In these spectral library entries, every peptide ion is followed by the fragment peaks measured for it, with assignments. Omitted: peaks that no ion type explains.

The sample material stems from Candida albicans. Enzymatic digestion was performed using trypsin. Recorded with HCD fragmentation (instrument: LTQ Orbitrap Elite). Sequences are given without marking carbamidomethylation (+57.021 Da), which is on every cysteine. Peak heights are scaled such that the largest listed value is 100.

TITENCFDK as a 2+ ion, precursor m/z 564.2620
(102.056,4%) imm. E
(120.082,27%) imm. F
(129.103,25%) y1-H2O
(130.087,9%) y1-NH3
(133.044,3%) imm. C(cam)
(147.114,17%) y1
(187.145,100%) a2
(215.140,13%) b2
(262.141,4%) y2
(409.211,6%) y3
(569.240,6%) y4
(683.285,9%) y5
(812.328,3%) y6
(913.377,27%) y7
How sure: fairly high

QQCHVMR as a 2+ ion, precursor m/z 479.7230
(101.072,25%) a1
(110.072,80%) imm. H
(112.088,10%) imm. R-NH3
(133.044,51%) imm. C(cam)
(158.093,29%) y1-NH3
(175.120,96%) y1
(209.141,9%) int HV-CO
(237.136,14%) int HV
(239.115,30%) b2-H2O
(240.099,28%) b2-NH3
(257.126,10%) b2
(270.104,11%) int CH-CO
(271.649,32%) y4^2+
(289.135,12%) y2-NH3
(298.098,26%) int CH
(306.161,86%) y2
(351.663,16%) y5^2+
(397.170,17%) int CHV
(405.230,72%) y3
(407.183,21%) y6-NH3^2+
(470.718,100%) precursor-H2O^2+
(536.210,13%) b4-H2O
(537.195,29%) b4-NH3
(542.291,71%) y4
(635.275,9%) b5-H2O
(636.265,10%) b5-NH3
(685.296,12%) y5-NH3
(702.321,88%) y5
(830.380,11%) y6
How sure: high